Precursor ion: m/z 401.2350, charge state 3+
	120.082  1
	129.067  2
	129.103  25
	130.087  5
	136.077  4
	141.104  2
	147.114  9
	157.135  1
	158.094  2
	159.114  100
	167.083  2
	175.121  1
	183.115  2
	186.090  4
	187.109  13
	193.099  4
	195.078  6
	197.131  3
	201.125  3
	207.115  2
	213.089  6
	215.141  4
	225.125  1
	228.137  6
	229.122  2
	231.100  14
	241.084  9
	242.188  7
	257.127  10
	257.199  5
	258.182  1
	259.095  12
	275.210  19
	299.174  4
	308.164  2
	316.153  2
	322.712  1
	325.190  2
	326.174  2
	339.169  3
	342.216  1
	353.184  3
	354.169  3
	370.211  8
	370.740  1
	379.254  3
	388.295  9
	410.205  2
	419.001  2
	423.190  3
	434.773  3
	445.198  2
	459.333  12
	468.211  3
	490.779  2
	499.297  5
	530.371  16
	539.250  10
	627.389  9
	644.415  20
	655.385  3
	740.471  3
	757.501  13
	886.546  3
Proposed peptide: SVEELNAAIKK
ID confidence: confident, 99%
PTMs: none; Molecular formula: C52H92N14O18; Monoisotopic mass: 1200.6714 Da; Mass error: +9.8 ppm; Explained intensity: 81%; Cleavages seen: 9 of 10; Residues the ladder does not order: S1-V2
Peak labels: 129.103 is y1-H2O, 130.087 is y1-NH3, 147.114 is y1, 158.094 is internal NA-CO, 159.114 is a2, 186.090 is internal NA, 187.109 is b2, 201.125 is internal VE-CO, 228.137 is internal LN, 229.122 is internal VE, 231.100 is internal EE-CO, 241.084 is internal EE-H2O, 242.188 is internal IK, 257.127 is internal NAA, 257.199 is y2-H2O, 258.182 is y2-NH3, 259.095 is internal EE, 275.210 is y2, 299.174 is internal LNA, 316.153 is b3, 322.712 is y6 2+, 370.211 is internal LNAA, 370.740 is y7-NH3 2+, 379.254 is y7 2+, 388.295 is y3, 434.773 is y8-H2O 2+, 445.198 is b4, 459.333 is y4, 499.297 is y9-H2O 2+, 530.371 is y5, 627.389 is y6-NH3, 644.415 is y6, 740.471 is y7-NH3, 757.501 is y7, 886.546 is y8

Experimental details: The peptides result from digestion with trypsin. MS instrument: Orbitrap Fusion Lumos | fragmentation: HCD.